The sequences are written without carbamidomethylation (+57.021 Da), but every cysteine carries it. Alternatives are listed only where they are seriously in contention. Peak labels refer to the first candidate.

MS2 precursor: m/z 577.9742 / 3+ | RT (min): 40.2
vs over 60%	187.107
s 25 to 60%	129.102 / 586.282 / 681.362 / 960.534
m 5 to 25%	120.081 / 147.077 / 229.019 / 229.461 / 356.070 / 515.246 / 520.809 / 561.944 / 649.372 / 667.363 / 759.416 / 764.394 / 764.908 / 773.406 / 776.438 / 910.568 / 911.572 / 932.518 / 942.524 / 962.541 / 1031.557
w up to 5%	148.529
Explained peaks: y2 +PA (187.107); y10 (962.541); b5 (515.246); b6 +A (586.282); b14²⁺ (681.362); b16²⁺ +PS (773.406); y11-H2O (1031.557); b16-H2O²⁺ (764.394)
Sequences that fit:
1) KEN(deam)AAAPSPVRAPAPSPA: 85%
Modifications: deamidation on N3 | Molecular formula: C75H122N22O25 | Error: +3.2 ppm | Bonds covered: 5 of 17 | Protein: Paralemmin-1 (PALM, O75781) | Position in protein: 109-126 | Organism: Homo sapiens | Neutral mass: 1730.901 Da | Order not fixed by the main ion series: K1-A5, P7-S8, P9-A14, P15-S16, P17-A18

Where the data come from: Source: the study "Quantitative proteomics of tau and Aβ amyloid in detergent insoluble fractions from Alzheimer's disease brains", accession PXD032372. Material from Homo sapiens was analysed. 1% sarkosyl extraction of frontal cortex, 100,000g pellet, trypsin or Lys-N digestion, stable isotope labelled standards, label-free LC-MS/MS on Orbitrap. Proteins were digested with Lys-N. For these measurements the instrument was Orbitrap Eclipse and fragmentation was done by HCD.